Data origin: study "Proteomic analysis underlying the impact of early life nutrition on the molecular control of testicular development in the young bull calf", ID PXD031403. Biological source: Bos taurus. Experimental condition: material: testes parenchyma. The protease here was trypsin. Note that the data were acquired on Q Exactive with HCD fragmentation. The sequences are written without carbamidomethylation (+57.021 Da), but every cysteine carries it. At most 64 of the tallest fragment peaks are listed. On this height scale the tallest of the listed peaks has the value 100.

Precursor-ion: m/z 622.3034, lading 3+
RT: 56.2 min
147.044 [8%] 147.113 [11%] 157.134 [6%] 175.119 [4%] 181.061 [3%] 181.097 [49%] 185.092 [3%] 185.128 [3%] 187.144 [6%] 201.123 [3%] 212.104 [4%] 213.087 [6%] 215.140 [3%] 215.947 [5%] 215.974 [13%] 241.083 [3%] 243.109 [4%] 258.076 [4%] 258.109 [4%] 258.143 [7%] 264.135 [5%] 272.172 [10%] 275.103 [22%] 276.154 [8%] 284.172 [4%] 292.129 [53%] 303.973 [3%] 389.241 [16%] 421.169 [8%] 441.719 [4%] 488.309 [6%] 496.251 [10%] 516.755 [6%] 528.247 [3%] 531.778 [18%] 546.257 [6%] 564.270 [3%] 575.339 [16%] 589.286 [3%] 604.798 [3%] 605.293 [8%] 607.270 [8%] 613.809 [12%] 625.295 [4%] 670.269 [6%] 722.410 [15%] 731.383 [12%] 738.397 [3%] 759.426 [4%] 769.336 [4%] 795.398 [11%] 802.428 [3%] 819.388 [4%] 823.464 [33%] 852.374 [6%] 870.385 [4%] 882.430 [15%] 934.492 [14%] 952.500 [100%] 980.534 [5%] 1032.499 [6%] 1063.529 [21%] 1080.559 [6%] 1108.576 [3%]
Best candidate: VPGDEDGVTISGLEPDHK
Est. probability: 90%
Error: +1.8 ppm
Share of listed intensity explained: 12%
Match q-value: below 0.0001
Stretches of unproven order: V1-G7, G12-L13, P15-D16
Annotation:
mz,ion
147.113,y1
284.172,y2
441.719,y8 2+
496.251,y4
625.295,y5
670.269,b7
769.336,b8
795.398,y7
852.374,b9-H2O
870.385,b9
882.430,y8
Probably mixed in: YQETFSVIEK, 2+, precursor 622.32. Ions: y2 276.154, b2 292.129, y3 389.241, b3 421.169, y4 488.309, y5 575.339, y6 722.410, y8 952.500, y9 1080.559